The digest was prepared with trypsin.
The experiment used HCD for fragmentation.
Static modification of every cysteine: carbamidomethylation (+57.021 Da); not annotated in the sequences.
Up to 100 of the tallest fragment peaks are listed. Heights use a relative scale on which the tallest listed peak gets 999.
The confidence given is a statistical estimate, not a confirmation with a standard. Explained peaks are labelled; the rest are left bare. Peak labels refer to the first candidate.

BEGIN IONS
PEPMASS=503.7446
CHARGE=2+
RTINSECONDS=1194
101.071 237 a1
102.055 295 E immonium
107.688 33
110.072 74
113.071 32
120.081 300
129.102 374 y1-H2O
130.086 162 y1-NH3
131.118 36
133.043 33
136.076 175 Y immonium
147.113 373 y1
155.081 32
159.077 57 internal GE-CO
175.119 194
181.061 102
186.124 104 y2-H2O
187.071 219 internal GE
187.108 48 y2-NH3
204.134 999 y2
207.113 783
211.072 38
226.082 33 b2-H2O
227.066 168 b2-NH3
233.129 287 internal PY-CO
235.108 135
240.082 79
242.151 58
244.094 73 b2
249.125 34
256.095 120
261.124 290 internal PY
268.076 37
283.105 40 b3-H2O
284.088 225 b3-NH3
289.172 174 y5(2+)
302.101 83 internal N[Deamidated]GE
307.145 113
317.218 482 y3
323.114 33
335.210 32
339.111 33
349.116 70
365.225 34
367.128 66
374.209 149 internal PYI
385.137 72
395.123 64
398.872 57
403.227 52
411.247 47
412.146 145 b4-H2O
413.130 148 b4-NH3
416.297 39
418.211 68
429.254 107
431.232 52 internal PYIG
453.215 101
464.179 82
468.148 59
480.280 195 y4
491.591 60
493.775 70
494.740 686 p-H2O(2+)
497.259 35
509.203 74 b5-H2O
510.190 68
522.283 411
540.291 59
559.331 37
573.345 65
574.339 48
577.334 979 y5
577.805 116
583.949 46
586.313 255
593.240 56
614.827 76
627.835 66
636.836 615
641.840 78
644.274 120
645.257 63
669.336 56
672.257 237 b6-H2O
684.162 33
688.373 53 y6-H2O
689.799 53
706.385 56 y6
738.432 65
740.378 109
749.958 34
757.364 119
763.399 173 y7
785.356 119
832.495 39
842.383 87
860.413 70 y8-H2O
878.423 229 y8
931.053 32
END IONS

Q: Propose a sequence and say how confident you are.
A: QN[Deamidated]GEPYIGK - secure, 99%

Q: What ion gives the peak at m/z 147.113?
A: At m/z 147.113: y1, corresponding to the last residue (K), charge 1+.